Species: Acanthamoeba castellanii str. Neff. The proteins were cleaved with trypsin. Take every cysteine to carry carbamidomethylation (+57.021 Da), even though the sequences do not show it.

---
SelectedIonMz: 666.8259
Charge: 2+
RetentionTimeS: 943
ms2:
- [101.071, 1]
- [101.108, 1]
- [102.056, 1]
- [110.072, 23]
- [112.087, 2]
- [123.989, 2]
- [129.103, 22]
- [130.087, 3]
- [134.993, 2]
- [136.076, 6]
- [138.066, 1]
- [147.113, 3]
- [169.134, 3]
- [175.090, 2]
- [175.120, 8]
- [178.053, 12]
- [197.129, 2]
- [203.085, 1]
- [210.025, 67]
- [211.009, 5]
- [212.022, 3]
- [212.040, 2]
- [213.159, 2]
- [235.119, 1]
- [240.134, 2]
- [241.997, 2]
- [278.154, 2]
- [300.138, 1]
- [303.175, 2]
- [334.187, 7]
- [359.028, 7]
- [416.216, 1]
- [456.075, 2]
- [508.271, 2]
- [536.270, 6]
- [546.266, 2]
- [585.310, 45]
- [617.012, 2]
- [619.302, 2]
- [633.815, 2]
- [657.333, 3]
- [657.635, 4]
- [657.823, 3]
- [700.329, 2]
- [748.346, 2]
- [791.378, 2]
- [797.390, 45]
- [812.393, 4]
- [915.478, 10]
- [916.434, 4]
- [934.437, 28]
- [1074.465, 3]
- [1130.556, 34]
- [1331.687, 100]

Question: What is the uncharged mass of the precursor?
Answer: Subtract 1.00728 from the m/z and multiply the result by 2: 1331.637 Da.

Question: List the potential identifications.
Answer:
1. AMPVHPDPAQNR 99%

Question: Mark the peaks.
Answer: 585.310: y5, 797.390: y7, 1130.556: y10, 934.437: y8, 110.072: H immonium, 175.120: y1, 334.187: internal-PVH, 536.270: b5, 916.434: b9, 657.823: prec-H2O(2+), 169.134: internal-PV-CO, 700.329: y6, 748.346: b7, 508.271: a5, 175.090: a2, 197.129: internal-PV, 112.087: R-NH3 immonium, 546.266: internal-PVHPD, 300.138: b3, 235.119: internal-HP, 203.085: b2, 101.071: Q immonium

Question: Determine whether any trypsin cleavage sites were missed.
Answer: No missed sites.

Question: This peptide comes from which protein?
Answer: glutamine--tRNA ligase (ACA1_396190, L8HDJ2), residues 580 to 591.